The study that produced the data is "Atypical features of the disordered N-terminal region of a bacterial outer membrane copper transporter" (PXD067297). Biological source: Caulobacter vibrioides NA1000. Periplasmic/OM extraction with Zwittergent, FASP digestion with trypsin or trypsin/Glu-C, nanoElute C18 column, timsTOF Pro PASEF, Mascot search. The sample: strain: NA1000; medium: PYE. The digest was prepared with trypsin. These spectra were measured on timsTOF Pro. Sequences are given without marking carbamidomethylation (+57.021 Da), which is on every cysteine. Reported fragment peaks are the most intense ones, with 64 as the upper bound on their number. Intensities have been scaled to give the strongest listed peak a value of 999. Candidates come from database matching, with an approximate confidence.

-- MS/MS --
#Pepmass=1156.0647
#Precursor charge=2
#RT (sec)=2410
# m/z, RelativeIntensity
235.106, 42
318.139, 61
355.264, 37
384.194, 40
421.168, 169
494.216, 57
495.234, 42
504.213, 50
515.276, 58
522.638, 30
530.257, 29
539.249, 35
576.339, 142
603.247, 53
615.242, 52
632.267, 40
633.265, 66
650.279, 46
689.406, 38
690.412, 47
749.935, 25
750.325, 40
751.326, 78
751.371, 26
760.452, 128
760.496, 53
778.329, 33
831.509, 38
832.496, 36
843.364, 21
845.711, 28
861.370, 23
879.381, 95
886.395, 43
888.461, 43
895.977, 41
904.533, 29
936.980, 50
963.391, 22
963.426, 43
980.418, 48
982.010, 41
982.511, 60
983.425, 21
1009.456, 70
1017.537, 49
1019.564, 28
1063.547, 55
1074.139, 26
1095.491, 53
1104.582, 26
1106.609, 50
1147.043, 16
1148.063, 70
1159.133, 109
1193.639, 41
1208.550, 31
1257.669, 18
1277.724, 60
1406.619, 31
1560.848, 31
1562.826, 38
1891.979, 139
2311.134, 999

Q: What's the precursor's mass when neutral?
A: Multiplying (m/z − 1.00728) by 2 gives a neutral mass of 2310.115 Da.

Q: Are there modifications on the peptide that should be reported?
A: None.

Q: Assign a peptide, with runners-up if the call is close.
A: DAYATQTQTGGLSDAAALTNTLK
Conf.: very high, 99%

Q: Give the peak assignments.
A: {"y5": 576.34, "y6": 689.41, "y7": 760.45, "y8": 831.51, "y10": 1017.54, "y11": 1104.58, "y16": 1560.85, "b4": 421.17, "b6": 650.28, "b7": 751.33, "b8": 879.38, "b9": 980.42, "y13-17": 1257.67, "y19-18^2": 936.98, "b5-18": 504.21, "b6-18": 632.27, "b8-18": 861.37, "b9-17": 963.39, "precursor": 2311.13}

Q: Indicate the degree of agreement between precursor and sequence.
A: theoretical_mz=1156.0742; error=-8.3 ppm.